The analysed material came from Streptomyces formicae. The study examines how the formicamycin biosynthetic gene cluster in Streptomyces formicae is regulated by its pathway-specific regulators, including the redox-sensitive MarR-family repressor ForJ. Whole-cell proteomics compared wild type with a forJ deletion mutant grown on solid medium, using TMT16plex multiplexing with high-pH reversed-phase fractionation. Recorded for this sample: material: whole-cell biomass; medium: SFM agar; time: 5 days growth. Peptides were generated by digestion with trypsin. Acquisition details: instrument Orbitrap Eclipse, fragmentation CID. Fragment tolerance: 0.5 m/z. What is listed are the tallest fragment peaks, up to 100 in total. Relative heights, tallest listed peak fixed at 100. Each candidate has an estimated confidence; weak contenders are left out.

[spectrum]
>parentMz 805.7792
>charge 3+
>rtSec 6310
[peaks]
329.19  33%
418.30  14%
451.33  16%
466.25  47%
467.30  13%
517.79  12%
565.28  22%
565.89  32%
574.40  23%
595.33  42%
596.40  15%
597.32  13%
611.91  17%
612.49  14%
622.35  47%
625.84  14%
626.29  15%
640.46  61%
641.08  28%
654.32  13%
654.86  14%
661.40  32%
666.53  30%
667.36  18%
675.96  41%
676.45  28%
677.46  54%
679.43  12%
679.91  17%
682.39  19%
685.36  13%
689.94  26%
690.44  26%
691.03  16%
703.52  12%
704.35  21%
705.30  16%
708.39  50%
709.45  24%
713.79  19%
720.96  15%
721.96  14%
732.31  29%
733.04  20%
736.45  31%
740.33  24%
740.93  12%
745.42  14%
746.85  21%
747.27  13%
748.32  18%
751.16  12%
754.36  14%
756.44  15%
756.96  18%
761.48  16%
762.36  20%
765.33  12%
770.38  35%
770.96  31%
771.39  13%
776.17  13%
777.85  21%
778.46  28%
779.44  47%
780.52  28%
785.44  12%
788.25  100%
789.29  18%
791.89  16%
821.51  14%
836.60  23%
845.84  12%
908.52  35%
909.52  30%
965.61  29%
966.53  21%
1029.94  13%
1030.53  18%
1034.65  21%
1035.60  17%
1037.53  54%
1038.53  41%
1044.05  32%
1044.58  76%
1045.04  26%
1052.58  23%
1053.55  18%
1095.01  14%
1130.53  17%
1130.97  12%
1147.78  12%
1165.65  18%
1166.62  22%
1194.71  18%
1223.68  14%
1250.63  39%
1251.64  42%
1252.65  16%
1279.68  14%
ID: [TMTpro]-LFTLGESLGGVESLIEHPGR, probability 99%
Theoretical neutral mass: 2414.3130 Da
Intensity explained: 37%
Cleavages seen: 16 of 19
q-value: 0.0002
From protein: Cystathionine gamma-synthase (KY5_5095, A0A291QF77)
Protein positions: 326-345
Observed mass: 2414.316 Da
Residues the ladder does not order: P18-R20
Peak identities:
640.46 b10++
1037.53 y9
708.39 y6
466.25 y4
779.44 b4
595.33 y5
1038.53 y9 iso1
1250.63 y12
908.52 y8
329.19 y3
1044.05 b17++
666.53 b3
965.61 b6
780.52 b4 iso1
689.94 b11++
709.45 y6 iso1
1052.58 b7
836.60 b5
565.28 b2
966.53 b6 iso1
682.39 y13++
1194.71 a9
1053.55 b7 iso1
1165.65 b8
761.48 b4-H2O
626.29 y12++
596.40 y5 iso1
754.36 b12++
821.51 y7
1279.68 b10
418.30 b1
467.30 y4 iso1